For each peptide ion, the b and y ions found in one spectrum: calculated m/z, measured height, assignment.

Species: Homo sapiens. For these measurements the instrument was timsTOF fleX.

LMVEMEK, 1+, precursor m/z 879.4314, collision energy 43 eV
245.132 / 729 b2
276.155 / 341 y2
407.196 / 1000 y3
473.243 / 871 b4
536.238 / 859 y4
604.283 / 235 b5
635.307 / 577 y5
733.326 / 235 b6
766.347 / 929 y6

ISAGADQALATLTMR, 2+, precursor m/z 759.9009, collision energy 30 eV
400.219 / 404 b5
407.207 / 779 y3
520.291 / 586 y4
621.339 / 1000 y5
643.305 / 289 b7
692.376 / 567 y6
714.342 / 404 b8
805.460 / 586 y7
827.426 / 375 b9
1004.556 / 183 y9
1119.583 / 673 y10
1247.641 / 240 y12

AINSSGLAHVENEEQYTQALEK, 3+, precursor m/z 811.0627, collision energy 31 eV
386.203 / 591 b4
460.277 / 423 y4
473.235 / 350 b5
490.756 / 503 y8++
530.257 / 474 b6
588.335 / 409 y5
661.820 / 737 b13++
689.383 / 745 y6
726.342 / 1000 b14++
790.371 / 474 b15++
790.876 / 562 y13++
851.437 / 66 b9
852.446 / 394 y7
871.903 / 854 b16++
979.976 / 547 y17++
980.505 / 401 y8
1021.974 / 671 b19++
1067.008 / 394 y19++
1078.516 / 503 b20++
1079.548 / 161 b11
1109.547 / 343 y9
1124.030 / 496 y20++
1481.675 / 584 y12

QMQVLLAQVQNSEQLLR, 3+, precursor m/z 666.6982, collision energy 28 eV
388.165 / 542 b3
494.265 / 673 y8++
529.346 / 645 y4
600.317 / 589 b5
658.388 / 785 y5
699.889 / 495 y12++
713.401 / 477 b6
745.420 / 430 y6
756.431 / 1000 y13++
784.439 / 542 b7
859.463 / 93 y7
987.522 / 542 y8
1086.590 / 467 y9